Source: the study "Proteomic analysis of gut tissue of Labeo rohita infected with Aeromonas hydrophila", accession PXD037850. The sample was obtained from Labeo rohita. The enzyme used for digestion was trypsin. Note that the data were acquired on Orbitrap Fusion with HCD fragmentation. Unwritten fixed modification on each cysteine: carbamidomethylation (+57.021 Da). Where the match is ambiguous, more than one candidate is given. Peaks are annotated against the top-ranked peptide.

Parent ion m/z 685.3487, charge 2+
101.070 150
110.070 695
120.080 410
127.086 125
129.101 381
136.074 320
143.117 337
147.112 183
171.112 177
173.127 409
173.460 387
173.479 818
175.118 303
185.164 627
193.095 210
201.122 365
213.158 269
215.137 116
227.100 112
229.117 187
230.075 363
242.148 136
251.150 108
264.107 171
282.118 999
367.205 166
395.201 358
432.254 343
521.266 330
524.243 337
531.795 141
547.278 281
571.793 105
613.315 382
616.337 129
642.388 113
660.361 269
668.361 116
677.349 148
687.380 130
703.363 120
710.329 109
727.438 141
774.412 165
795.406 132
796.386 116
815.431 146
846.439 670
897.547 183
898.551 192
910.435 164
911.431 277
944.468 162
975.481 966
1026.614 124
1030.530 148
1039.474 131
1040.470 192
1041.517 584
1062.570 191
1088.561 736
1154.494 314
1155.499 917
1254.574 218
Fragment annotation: [(175.118, "y1 +R"), (432.254, "y4 +ISG"), (547.278, "y5 +D"), (660.361, "y6 +I"), (846.439, "y7 +W"), (975.481, "y8 +E"), (1088.561, "y9 +L"), (613.315, "y10++ +H"), (282.118, "b3 +SGH"), (395.201, "b4 +L"), (524.243, "b5 +E"), (264.107, "b3-H2O"), (367.205, "a4"), (110.070, "Imm-H")]
Match: SGHLEWIDISGR (confident)
PTMs: none
Precursor error: +3.1 ppm
Share of listed intensity explained: 35%
Source protein: Glutaredoxin-1 (ROHU_029365, A0A498LZX5)
Residues: 39-50
Organism: Labeo rohita
Residues whose order the peaks leave open: S1-G2, I9-G11